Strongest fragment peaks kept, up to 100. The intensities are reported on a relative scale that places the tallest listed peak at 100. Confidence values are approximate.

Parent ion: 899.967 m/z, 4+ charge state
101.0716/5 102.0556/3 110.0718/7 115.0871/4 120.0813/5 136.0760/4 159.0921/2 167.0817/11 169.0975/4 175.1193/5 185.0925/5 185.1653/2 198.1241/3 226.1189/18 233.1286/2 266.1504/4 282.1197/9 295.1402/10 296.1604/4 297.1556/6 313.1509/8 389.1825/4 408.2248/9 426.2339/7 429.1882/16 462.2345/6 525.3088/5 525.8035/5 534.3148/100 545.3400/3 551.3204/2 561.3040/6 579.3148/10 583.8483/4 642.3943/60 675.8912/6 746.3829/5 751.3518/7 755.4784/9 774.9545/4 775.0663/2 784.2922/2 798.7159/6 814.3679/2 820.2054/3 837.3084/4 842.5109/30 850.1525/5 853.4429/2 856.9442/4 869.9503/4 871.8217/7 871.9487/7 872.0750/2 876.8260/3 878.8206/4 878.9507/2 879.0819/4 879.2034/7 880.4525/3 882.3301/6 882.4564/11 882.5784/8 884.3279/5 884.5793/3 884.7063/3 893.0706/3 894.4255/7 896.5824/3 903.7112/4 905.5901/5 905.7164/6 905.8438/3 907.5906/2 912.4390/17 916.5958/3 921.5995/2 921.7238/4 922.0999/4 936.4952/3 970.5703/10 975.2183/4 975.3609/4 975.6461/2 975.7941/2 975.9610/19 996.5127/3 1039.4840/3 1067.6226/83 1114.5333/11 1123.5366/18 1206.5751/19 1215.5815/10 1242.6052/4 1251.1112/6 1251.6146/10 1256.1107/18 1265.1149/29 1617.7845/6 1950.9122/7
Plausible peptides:
1) SGHFPWTVPSQEYSHPLPPTPSVPQSLPSLAVR with an M+1 precursor (prob. 0.90)
Modified residues: none | Chemical formula: C166H247N43O47 | Monoisotopic mass: 3594.8260 Da | Matched intensity: 70% | Cleavages seen: 13 of 32 | Protein match: E3 ubiquitin-protein ligase TRIM8 (TRIM8, Q9BZR9) | Observed mass: 3595.839 Da (M+1 peak) | Order not shown by the fragments: S1-H3, P5-V8, P9-L17, P18-T20, P21-S22, S29-V32
Peak assignments: 534.31 (y10²⁺) | 1067.62 (y10) | 642.39 (y6) | 842.51 (y8) | 1265.11 (b23²⁺) | 1206.58 (b11-H2O) | 975.96 (b17²⁺) | 226.12 (internal-PQ) | 1123.54 (b20²⁺) | 1256.11 (b23-H2O²⁺) | 912.44 (b8) | 429.19 (b4) | 1114.53 (b20-H2O²⁺) | 167.08 (internal-PS-H2O) | 295.14 (internal-PSQ-H2O) | 970.57 (y9) | 579.31 (internal-PPTPSV) | 1215.58 (b22²⁺) | 282.12 (b3) | 755.48 (y7) | 313.15 (internal-PSQ) | 1950.91 (b17) | 110.07 (H immonium) | 426.23 (internal-PQSL) | 894.43 (b8-H2O) | 675.89 (y13²⁺) | 525.31 (y10-H2O²⁺) | 525.80 (y10-NH3²⁺) | 175.12 (y1) | 101.07 (Q immonium) | 120.08 (F immonium) | 185.09 (internal-PS) | 296.16 (internal-PPT) | 583.85 (y11²⁺) | 136.08 (Y immonium) | 198.12 (internal-PQ-CO) | 102.06 (E immonium) | 545.34 (y5) | 159.09 (W immonium)

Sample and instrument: Source organism: Homo sapiens. Sample conditions: strain: U2OS; material: cells; method: Q Exactive HF; fraction: F6. Enzymatic digestion was performed using trypsin. Fragment ions were generated by HCD.